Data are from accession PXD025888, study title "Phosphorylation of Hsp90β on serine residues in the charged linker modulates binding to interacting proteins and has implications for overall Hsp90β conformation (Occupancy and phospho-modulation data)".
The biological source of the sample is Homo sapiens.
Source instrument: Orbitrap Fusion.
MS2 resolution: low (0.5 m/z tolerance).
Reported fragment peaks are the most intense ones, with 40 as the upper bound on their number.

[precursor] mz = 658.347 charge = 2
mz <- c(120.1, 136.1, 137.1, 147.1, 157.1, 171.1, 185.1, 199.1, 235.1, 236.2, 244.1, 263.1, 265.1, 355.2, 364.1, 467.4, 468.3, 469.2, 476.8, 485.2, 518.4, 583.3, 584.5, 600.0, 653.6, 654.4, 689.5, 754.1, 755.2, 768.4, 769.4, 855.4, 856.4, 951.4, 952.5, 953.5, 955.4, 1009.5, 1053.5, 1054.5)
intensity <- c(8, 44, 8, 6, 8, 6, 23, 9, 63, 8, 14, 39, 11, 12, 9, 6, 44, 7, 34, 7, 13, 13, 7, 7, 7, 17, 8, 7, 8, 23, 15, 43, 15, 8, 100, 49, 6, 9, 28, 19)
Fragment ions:
y9 952.5
a2 235.1
y9 isotope 953.5
immonium Y 136.1
y4 468.3
y8 855.4
b2 263.1
y9^2+ 476.8
y10 1053.5
y1 185.1
y7 768.4
y10 isotope 1054.5
y6 654.4
y8 isotope 856.4
y10-H2O^2+ 518.4
y5 583.3
y3 355.2
b3 364.1
y11-H2O^2+ 600.0
y4 isotope 469.2
y5 isotope 584.5
Suggested sequence: VYTPSNADIGLR[Label:13C(6)15N(4)] - almost certain
Modifications: a heavy SILAC label on R12 | Matched intensity: 79% | Bond coverage: 9 of 11